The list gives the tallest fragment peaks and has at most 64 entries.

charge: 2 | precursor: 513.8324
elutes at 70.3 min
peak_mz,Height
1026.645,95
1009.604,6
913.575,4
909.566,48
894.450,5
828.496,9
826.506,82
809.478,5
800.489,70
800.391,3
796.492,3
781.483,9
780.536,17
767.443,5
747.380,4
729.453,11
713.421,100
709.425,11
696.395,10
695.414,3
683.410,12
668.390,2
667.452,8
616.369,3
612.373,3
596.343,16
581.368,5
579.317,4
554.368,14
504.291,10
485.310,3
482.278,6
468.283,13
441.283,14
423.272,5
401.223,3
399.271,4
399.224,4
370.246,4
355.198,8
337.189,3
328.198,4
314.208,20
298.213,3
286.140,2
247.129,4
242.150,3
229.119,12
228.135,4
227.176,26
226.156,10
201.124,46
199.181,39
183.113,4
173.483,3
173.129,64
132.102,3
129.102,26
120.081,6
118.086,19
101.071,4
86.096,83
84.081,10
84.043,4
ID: LLAGAKIIEV (confidence 99%)
Chemical formula: C48H87N11O13; Mass error: +1.7 ppm; Matched intensity: 32%; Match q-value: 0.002; Precursor neutral mass: 1025.650 Da; Residues the ladder does not order: G4-K6
Explained peaks: 84.043 [immonium E-H2O] | 84.081 [immonium K-NH3] | 86.096 [immonium L/I] | 118.086 [y(1)] | 199.181 [a(2)] | 227.176 [b(2)] | 229.119 [y(2)-H2O] | 242.150 [internal LAG] | 247.129 [y(2)] | 298.213 [b(3)] | 328.198 [internal AGAK] | 370.246 [internal GAKI] | 554.368 [b(6)] | 667.452 [b(7)] | 729.453 [y(7)] | 780.536 [b(8)] | 800.489 [y(8)] | 913.575 [y(9)]

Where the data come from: Sample species: Homo sapiens. There was no protease digestion in this experiment. The instrument used was Orbitrap Fusion.